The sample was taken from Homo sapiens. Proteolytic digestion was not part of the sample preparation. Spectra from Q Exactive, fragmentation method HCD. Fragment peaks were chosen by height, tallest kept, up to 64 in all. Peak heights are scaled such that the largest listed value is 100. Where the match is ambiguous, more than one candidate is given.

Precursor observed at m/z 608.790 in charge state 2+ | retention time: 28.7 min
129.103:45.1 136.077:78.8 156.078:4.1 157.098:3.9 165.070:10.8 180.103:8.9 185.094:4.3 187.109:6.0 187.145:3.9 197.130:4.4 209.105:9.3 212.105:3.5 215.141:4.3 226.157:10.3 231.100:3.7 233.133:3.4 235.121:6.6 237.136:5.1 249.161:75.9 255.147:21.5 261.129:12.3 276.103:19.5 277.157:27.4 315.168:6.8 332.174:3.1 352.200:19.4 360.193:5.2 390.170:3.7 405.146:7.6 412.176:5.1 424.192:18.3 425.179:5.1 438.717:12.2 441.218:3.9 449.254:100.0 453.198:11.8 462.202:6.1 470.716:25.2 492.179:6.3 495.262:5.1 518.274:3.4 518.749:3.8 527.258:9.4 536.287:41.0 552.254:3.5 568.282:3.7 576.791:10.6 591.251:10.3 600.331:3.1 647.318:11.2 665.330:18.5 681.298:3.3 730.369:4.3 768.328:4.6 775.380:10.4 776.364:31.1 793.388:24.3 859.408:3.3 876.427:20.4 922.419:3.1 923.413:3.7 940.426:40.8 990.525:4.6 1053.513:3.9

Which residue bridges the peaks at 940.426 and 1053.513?
Observed difference: 113.087. Matching residue: leucine or isoleucine (L/I). Residue mass: 113.084.

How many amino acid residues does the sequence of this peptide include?
It has 10 residues.

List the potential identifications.
YLM[Oxidation]QESPPHV
Chance of being right: 99%

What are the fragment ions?
255.147 y2
352.200 y3
449.254 y4
536.287 y5
665.330 y6
793.388 y7
940.426 y8
470.716 y8^2+
1053.513 y9
527.258 y9^2+
277.157 b2
424.192 b3
552.254 b4
681.298 b5
768.328 b6
237.136 y2-18
518.274 y5-18
647.318 y6-18
775.380 y7-18
776.364 y7-17
876.427 y8-64
922.419 y8-18
438.717 y8-64^2+
462.202 y8-17^2+
495.262 y9-64^2+
518.749 y9-17^2+
360.193 b3-64
249.161 a2
576.791 precursor-64^2+
157.098 internal-SP-28
185.094 internal-SP
233.133 internal-LM[Oxidation]-28
235.121 internal-PH
261.129 internal-LM[Oxidation]
276.103 internal-M[Oxidation]Q
332.174 internal-PPH
405.146 internal-M[Oxidation]QE
492.179 internal-M[Oxidation]QES
136.077 Imm-Y

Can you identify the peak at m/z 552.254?
At m/z 552.254: b4, corresponding to the first 4 residues (YLMQ), charge 1+.